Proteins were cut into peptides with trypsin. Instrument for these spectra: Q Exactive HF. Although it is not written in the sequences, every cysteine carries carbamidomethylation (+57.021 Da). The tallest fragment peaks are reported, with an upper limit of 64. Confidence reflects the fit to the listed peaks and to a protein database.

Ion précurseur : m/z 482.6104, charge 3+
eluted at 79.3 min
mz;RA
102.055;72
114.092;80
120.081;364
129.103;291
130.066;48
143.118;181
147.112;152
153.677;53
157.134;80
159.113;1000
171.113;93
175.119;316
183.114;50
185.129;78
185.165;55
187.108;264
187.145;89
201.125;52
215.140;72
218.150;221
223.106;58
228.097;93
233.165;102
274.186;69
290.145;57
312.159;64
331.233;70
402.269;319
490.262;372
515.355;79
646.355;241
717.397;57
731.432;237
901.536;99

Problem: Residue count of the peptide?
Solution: 15 residues.

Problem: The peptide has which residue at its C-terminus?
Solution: Lysine, i.e. K.

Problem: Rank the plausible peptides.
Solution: SVGSTLGLDTIALAK (very high)

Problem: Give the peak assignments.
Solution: 129.103 [y1-H2O]; 143.118 [internal LG-CO]; 147.112 [y1]; 157.134 [internal IA-CO]; 159.113 [a2]; 171.113 [internal LG]; 185.129 [internal IA]; 187.108 [b2]; 187.145 [internal TL-CO]; 201.125 [y2-NH3]; 215.140 [internal TL]; 218.150 [y2]; 331.233 [y3]; 402.269 [y4]; 515.355 [y5]; 731.432 [y7]; 901.536 [y9]